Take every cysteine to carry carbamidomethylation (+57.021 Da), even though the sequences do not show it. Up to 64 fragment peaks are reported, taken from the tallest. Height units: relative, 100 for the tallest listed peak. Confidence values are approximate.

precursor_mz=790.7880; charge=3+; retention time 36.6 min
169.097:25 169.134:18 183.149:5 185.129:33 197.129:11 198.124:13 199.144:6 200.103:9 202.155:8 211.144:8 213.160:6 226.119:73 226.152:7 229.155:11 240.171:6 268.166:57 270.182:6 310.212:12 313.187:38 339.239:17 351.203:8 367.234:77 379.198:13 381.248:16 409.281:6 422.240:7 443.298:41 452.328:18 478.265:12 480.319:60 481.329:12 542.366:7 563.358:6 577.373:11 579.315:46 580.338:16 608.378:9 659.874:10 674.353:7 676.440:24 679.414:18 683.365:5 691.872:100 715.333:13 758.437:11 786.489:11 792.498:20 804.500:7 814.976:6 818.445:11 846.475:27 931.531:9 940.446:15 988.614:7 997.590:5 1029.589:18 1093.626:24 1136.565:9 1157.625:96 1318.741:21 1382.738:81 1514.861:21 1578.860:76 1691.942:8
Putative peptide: LAQPAVVLPVPQPEIM[+15.9949]EVPKAK
P(correct): 0.99
Formula: C109H184N26O30S; Calculated mass: 2369.3392 Da; Mass error: +1.2 ppm; Protein: Beta-casein (CSN2, P05814); Species: Homo sapiens; Order not fixed by the main ion series: L1-A2, P4-V7, P9-V10, P11-Q12, P13-E14, M16-E17, P19-K22
Identified fragments: internal-PA (169.097), internal-PV-CO (169.134), internal-LP-CO (183.149), b2 (185.129), internal-PV (197.129), internal-QP-CO (198.124), internal-VV (199.144), internal-AQ (200.103), internal-LP (211.144), internal-VL (213.160), internal-QP (226.119), internal-PAV (268.166), internal-AVV (270.182), internal-VLP (310.212), b3 (313.187), internal-PAVV (367.234), internal-VVLP (409.281), internal-PVPQ (422.240), y4 (443.298), internal-PAVVL (480.319), y5 (542.366), internal-PAVVLP (577.373), y10 2+ (579.315), y12-CH4SO 2+ (659.874), b7 (679.414), y12-NH3 2+ (683.365), y12 2+ (691.872), internal-PEIM[+15.9949]EV (715.333), b8 (792.498), y7 (818.445), y15 2+ (846.475), y8 (931.531), b10 (988.614), y19-CH4SO 2+ (997.590), y19 2+ (1029.589), y20 2+ (1093.626), y10 (1157.625), y12-CH4SO (1318.741), y12 (1382.738), y14-CH4SO (1514.861), y14 (1578.860), y15 (1691.942)

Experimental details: Sample from Homo sapiens. Sample conditions: material: breast milk. Ions fragmented via HCD.